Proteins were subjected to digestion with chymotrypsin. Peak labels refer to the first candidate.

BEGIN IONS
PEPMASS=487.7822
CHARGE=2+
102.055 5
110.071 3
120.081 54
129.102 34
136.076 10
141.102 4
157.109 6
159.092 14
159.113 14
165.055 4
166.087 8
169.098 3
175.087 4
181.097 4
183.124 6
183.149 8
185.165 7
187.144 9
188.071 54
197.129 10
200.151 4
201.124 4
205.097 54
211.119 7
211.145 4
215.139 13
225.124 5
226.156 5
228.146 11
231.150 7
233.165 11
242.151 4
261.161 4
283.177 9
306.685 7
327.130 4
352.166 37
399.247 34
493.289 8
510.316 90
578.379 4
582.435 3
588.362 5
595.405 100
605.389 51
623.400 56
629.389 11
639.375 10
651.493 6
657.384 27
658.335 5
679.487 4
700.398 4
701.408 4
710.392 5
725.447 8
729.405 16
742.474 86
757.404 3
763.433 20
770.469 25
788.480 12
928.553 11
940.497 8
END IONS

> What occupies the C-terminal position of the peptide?
It is tryptophan (W).

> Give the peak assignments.
y1+ +W 205.097, y2+ +F 352.166, b2+ +RA 228.146, b5+ +PGK 510.316, b6+ +I 623.400, b7+ +F 770.469, b2-NH3+ 211.119, b5-NH3+ 493.289, b6-H2O+ 605.389, a2+ 200.151, a6+ 595.405, a7+ 742.474, int(PGK) 283.177, imm F 120.081, imm W 159.092

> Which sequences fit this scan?
RAPGKIFW 95%

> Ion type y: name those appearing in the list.
y1 and y2.